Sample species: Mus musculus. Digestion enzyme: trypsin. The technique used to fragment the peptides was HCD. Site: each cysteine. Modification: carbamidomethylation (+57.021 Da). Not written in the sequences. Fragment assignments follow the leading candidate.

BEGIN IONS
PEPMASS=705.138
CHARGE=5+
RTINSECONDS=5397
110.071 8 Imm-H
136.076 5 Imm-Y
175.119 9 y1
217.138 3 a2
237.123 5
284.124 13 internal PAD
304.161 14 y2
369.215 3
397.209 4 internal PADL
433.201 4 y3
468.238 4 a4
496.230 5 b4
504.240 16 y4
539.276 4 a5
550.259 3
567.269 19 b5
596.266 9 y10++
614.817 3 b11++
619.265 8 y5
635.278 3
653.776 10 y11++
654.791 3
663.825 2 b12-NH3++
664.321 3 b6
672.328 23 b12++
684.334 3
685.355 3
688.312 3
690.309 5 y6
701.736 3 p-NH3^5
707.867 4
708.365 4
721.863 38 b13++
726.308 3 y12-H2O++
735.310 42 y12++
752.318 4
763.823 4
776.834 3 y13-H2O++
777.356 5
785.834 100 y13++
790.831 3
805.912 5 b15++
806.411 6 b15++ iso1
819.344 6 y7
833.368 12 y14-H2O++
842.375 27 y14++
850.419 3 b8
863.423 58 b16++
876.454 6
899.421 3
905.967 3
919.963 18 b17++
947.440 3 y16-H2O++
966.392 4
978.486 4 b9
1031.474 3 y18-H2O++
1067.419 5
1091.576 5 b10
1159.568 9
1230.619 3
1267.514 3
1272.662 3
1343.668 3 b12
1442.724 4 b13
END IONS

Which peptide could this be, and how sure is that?
MLNHAPSVQIHDVPADLLTYDRTDEADAEER 0.99